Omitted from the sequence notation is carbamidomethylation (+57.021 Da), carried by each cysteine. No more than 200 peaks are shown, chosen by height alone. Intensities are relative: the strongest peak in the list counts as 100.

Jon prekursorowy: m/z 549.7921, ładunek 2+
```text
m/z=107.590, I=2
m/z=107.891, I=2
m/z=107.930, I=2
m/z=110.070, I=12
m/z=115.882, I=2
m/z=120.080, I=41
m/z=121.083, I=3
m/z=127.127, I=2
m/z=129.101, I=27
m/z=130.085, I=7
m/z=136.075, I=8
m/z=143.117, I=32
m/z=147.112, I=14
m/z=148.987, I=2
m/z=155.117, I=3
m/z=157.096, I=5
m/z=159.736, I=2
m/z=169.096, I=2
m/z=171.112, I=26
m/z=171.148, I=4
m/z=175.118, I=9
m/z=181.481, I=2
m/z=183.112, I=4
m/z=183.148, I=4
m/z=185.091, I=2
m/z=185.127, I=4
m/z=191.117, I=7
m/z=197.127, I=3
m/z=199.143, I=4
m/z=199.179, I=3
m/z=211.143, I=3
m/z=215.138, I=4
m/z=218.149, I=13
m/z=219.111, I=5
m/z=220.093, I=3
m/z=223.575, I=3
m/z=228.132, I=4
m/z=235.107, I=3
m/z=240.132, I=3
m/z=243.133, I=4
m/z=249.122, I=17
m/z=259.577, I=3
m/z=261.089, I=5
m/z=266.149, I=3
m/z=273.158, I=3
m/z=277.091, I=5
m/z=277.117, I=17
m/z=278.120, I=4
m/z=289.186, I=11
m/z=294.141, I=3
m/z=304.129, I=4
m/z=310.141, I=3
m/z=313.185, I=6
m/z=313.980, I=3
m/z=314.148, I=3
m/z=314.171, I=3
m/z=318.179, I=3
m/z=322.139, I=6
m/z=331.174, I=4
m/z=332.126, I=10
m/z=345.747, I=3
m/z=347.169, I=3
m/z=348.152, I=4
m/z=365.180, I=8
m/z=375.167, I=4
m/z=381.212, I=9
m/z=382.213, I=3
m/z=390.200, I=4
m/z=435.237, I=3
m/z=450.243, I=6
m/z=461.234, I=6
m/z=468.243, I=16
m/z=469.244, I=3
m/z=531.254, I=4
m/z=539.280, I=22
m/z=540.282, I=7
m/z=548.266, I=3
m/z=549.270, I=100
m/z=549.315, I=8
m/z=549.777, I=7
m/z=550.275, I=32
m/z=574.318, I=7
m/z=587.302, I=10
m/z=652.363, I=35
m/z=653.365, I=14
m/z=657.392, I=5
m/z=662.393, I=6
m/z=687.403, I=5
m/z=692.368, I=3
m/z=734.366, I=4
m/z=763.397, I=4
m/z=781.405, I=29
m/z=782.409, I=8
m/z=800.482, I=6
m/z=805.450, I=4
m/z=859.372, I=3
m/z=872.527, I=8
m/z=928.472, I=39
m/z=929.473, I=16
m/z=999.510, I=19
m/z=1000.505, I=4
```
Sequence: VAFELASYAK
Confidence in the match: secure, 99%
Modifications: none | Chemical formula: C52H79N11O15 | Calculated monoisotopic mass: 1097.5757 Da | Share of listed intensity explained: 56% | Bonds covered: 9 of 9 | Species: Flavobacterium johnsoniae
Annotated peaks:
  120.080 imm(F)
  121.083 imm(F) iso1
  129.101 y1-H2O
  130.085 y1-NH3
  136.075 imm(Y)
  143.117 a2
  147.112 y1
  171.112 b2
  185.127 int LA
  191.117 int AF-CO
  215.138 int EL-CO
  218.149 y2
  219.111 int AF
  235.107 int YA
  243.133 int EL
  249.122 int FE-CO
  277.117 int FE
  278.120 int FE iso1
  304.129 int ASY-H2O
  314.171 int ELA
  318.179 b3
  322.139 int ASY
  348.152 int AFE
  381.212 y3
  382.213 y3 iso1
  390.200 int FEL
  461.234 int AFEL
  468.243 y4
  469.244 y4 iso1
  539.280 y5
  540.282 y5 iso1
  652.363 y6
  653.365 y6 iso1
  763.397 y7-H2O
  781.405 y7
  782.409 y7 iso1
  928.472 y8
  929.473 y8 iso1
  999.510 y9
  1000.505 y9 iso1

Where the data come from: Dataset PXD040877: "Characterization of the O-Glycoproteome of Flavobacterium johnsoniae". Origin (species): Flavobacterium johnsoniae UW101. Sample conditions: strain: UW101; material: soluble fraction; extract: SDS-PAGE gel bands, trypsin digest. Proteolysis was carried out with trypsin. Acquired on Orbitrap Fusion Lumos.